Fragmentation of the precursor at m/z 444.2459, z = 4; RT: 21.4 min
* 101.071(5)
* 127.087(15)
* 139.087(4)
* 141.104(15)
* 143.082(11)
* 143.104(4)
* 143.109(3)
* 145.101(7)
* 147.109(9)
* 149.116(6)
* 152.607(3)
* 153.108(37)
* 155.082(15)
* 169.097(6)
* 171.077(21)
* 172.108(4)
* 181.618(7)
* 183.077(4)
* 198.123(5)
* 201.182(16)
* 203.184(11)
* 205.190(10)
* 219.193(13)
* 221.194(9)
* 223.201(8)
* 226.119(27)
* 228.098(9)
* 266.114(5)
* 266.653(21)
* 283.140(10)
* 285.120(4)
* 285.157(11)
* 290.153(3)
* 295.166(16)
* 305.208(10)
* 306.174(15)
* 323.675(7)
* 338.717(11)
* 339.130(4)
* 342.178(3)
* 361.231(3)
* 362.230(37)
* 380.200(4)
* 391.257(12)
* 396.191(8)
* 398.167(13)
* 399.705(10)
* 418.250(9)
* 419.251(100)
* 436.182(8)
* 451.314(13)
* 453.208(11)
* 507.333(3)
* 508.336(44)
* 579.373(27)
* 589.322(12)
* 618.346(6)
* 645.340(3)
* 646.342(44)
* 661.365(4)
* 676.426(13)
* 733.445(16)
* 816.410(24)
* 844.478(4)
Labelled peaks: 451.314 is y(1) | 508.336 is y(2) | 579.373 is y(3) | 676.426 is y(4) | 338.717 is y(4)^2 | 733.445 is y(5) | 362.230 is b(1) | 419.251 is b(2) | 589.322 is b(4) | 646.342 is b(5) | 816.410 is b(7) | 844.478 is y(6)-17 | 391.257 is a(2) | 618.346 is a(5) | 127.087 is int(GP-28) | 143.082 is int(GP[Oxidation]-28) | 155.082 is int(GP) | 169.097 is int(PA) | 171.077 is int(GP[Oxidation]) | 198.123 is int(PQ-28) | 226.119 is int(PQ) | 228.098 is int(GP[Oxidation]G) | 283.140 is int(GPQ) | 285.120 is int(GP[Oxidation]GG) | 398.167 is int(P[Oxidation]GGP[Oxidation]G) | 453.208 is int(P[Oxidation]GPQG) | 101.071 is imm. Q
Ranked matches:
1. [iTRAQ8plex]-GGP[Oxidation]GGP[Oxidation]GPQGPAGK[iTRAQ8plex] [likely]

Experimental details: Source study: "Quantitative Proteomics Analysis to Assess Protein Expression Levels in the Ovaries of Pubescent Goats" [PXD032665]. Sample from Capra hircus. Recorded for this sample: strain: Anhui white goat; material: ovary; itraq mix: prepubertal and pubertal ovaries. The enzyme used for digestion was trypsin. The instrument in this experiment was Q Exactive HF.